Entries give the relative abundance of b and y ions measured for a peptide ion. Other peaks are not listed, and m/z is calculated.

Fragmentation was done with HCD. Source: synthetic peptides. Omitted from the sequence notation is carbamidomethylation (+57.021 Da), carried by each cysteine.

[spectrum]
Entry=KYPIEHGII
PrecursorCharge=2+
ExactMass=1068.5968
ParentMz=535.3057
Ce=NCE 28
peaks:
132.10[18%](y1) 245.19[6%](y2) 292.17[30%](b2) 341.20[11%](y6(2+)) 389.73[12%](y7(2+)) 413.22[39%](b7(2+))
439.27[13%](y4) 469.76[43%](b8(2+)) 568.31[7%](y5) 631.34[4%](b5) 768.40[11%](b6) 778.45[100%](y7)
825.43[11%](b7) 941.51[22%](y8)

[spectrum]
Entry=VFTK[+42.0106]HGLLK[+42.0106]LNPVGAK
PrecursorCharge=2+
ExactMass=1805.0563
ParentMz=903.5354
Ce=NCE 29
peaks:
147.11[19%](y1) 218.15[9%](y2) 247.14[19%](b2) 275.17[54%](y3) 471.29[89%](y5) 554.83[23%](b9(2+))
585.34[38%](y6) 611.37[7%](b10(2+)) 644.89[48%](y12(2+)) 655.36[41%](b5) 668.39[25%](b11(2+)) 698.42[23%](y7)
712.38[18%](b6) 716.92[6%](b12(2+)) 729.94[21%](y13(2+)) 780.47[51%](y14(2+)) 825.46[40%](b7) 854.00[21%](y15(2+))
868.53[40%](y8) 938.55[34%](b8) 981.61[37%](y9) 1094.69[8%](y10) 1108.65[43%](b9) 1151.71[100%](y11)
1221.74[29%](b10) 1288.77[60%](y12) 1335.78[63%](b11) 1531.90[8%](b13)

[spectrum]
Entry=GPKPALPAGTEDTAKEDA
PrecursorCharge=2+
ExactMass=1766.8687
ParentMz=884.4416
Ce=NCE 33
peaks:
155.08[69%](b2) 205.08[2%](y2) 283.18[65%](b3) 380.23[10%](b4) 451.27[17%](b5) 462.22[33%](y4)
533.26[9%](y5) 564.35[96%](b6) 602.77[2%](y12(2+)) 618.32[3%](b13(2+)) 634.30[14%](y6) 661.40[2%](b7)
717.88[5%](b15(2+)) 732.44[5%](b8) 749.33[8%](y7) 782.40[15%](b16(2+)) 807.40[7%](y16(2+)) 839.92[10%](b17(2+))
878.37[4%](y8) 890.51[4%](b10) 979.42[3%](y9) 1019.55[3%](b11) 1036.44[17%](y10) 1107.48[6%](y11)
1134.58[9%](b12) 1204.53[100%](y12) 1235.63[5%](b13) 1306.66[20%](b14) 1317.62[11%](y13) 1388.65[6%](y14)
1485.71[52%](y15) 1613.80[4%](y16)

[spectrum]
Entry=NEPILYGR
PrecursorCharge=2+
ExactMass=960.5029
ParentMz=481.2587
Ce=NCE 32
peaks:
175.12[5%](y1) 232.14[5%](y2) 244.09[11%](b2) 341.15[3%](b3) 359.72[24%](y6(2+)) 395.20[20%](y3)
508.29[54%](y4) 621.37[24%](y5) 718.42[100%](y6)

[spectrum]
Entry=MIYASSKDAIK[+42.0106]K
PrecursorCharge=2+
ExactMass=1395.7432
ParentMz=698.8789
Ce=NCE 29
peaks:
147.11[26%](y1) 245.13[79%](b2) 317.22[49%](y2) 408.20[31%](b3) 416.25[2%](y7(2+)) 430.30[8%](y3)
459.77[14%](y8(2+)) 479.23[9%](b4) 495.28[18%](y9(2+)) 501.34[18%](y4) 566.26[2%](b5) 576.82[100%](y10(2+))
616.37[17%](y5) 633.36[14%](y11(2+)) 653.30[1%](b6) 744.46[14%](y6) 831.49[21%](y7) 896.42[7%](b8)
918.53[52%](y8) 967.46[9%](b9) 989.56[46%](y9) 1080.54[10%](b10) 1152.63[66%](y10) 1250.64[6%](b11)
1265.71[4%](y11)

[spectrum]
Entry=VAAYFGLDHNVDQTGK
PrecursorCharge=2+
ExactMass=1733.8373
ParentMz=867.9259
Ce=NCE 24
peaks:
147.11[12%](y1) 171.11[20%](b2) 204.13[29%](y2) 242.15[52%](b3) 305.18[32%](y3) 405.21[24%](b4)
433.24[38%](y4) 548.27[34%](y5) 552.28[15%](b5) 592.29[20%](y11(2+)) 609.30[7%](b6) 647.34[8%](y6)
665.82[58%](y12(2+)) 715.84[4%](b13(2+)) 722.39[12%](b7) 747.35[76%](y13(2+)) 761.38[27%](y7) 766.36[10%](b14(2+))
782.87[100%](y14(2+)) 794.87[4%](b15(2+)) 818.39[40%](y15(2+)) 837.41[18%](b8) 898.44[43%](y8) 974.47[15%](b9)
1013.46[53%](y9) 1088.52[10%](b10) 1126.55[19%](y10) 1183.57[96%](y11) 1187.58[25%](b11) 1302.61[48%](b12)
1330.64[67%](y12) 1430.67[25%](b13) 1493.70[15%](y13) 1531.72[16%](b14) 1564.74[4%](y14) 1588.74[6%](b15)

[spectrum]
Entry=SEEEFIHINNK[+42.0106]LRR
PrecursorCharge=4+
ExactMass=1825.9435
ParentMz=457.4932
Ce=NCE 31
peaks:
175.12[7%](y1) 217.08[16%](b2) 364.73[2%](y5(2+)) 364.88[30%](y8(3+)) 402.58[8%](y9(3+)) 421.75[15%](y6(2+))
451.60[10%](y10(3+)) 478.29[43%](y7(2+)) 494.62[4%](y11(3+)) 537.63[3%](y12(3+)) 546.82[100%](y8(2+)) 603.36[34%](y9(2+))
676.90[37%](y10(2+)) 741.42[12%](y11(2+)) 805.94[1%](y12(2+)) 842.50[1%](y6)